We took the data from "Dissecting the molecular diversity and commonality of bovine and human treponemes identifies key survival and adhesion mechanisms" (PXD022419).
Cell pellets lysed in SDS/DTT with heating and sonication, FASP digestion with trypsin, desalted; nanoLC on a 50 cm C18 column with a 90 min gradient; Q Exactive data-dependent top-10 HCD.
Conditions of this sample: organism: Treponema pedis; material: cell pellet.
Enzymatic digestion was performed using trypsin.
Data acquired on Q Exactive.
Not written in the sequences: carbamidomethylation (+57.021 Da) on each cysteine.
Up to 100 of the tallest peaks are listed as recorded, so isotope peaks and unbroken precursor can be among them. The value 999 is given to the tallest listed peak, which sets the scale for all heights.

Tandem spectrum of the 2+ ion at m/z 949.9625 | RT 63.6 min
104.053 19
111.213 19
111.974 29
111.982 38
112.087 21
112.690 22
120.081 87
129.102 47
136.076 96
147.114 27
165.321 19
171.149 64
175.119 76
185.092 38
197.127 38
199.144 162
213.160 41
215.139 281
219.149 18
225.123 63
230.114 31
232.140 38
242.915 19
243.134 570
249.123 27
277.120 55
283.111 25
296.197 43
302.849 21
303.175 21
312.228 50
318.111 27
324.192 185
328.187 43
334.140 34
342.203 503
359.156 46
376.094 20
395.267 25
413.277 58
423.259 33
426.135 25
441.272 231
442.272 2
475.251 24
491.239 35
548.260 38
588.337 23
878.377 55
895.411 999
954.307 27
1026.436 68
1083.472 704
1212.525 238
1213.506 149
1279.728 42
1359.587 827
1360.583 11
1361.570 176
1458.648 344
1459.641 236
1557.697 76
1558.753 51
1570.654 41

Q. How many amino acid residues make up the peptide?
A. The peptide is 18 residues long.

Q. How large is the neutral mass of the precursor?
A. Computed: 1897.910 Da. Method: (m/z − 1.00728) × 2.

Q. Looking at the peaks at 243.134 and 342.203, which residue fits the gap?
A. Taking the difference yields 99.069, in agreement with valine (V), residue mass 99.068.

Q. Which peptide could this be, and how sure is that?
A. ELVVVFEGMPSYGGMAGR 99%

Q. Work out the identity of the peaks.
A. y9 (895.41), y13 (1359.59), y11 (1083.47), b2 (243.13), b3 (342.20), y14 (1458.65), a2 (215.14), y12 (1212.53), y14 isotope (1459.64), b4 (441.27), b3-H2O (324.19), VV internal (199.14), immonium Y (136.08), immonium F (120.08), y1 (175.12), y10 (1026.44), VV-CO internal (171.15), b2-H2O (225.12), a4 (413.28), y9-NH3 (878.38), FE internal (277.12), LVV internal (312.23), LV internal (213.16), y2 (232.14), PS internal (185.09), y6 (548.26), y5 (491.24), FEG internal (334.14), b4-H2O (423.26), EGM internal (318.11), FE-CO internal (249.12), y3 (303.18), immonium R-NH3 (112.09), immonium M (104.05), y13 isotope (1360.58), b4 isotope (442.27)